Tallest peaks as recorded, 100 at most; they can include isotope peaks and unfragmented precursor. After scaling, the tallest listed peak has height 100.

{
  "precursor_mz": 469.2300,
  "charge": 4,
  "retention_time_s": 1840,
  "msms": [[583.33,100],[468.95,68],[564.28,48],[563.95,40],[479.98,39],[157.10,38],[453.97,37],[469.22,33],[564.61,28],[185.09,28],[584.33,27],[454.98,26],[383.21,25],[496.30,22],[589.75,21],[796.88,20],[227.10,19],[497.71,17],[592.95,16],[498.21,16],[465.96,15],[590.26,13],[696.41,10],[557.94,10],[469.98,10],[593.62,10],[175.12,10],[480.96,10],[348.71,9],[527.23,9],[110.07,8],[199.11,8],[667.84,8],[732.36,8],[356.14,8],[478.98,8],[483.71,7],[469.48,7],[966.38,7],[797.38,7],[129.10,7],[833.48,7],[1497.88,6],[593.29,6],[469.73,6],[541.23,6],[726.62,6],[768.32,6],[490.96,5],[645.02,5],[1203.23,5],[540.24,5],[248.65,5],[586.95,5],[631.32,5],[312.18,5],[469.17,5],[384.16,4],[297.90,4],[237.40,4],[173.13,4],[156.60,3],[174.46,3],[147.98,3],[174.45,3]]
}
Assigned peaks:
ion	m/z
imm H	110.07
a2	157.10
y1	175.12
b2	185.09
internal PE-CO	199.11
internal PE	227.10
y4^2	248.65
y2	312.18
y6^2	348.71
internal PEE	356.14
y3	383.21
y4	496.30
y14^3	563.95
y14^3 isotope	564.28
y14^3 2nd isotope	564.61
y5	583.33
y5 isotope	584.33
b10^2	589.75
y15^3	592.95
y11^2	667.84
y6	696.41
y12^2	732.36
y13^2	796.88
y7	833.48
Plausible peptides:
- PSPEEDKEEHISLAHR 99%
Mods: none
Source protein: SH3 domain-containing kinase-binding protein 1 (SH3KBP1, Q96B97)
Location: 510-525
Organism: Homo sapiens

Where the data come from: Organism of origin: Homo sapiens. Ion dissociation was performed by HCD.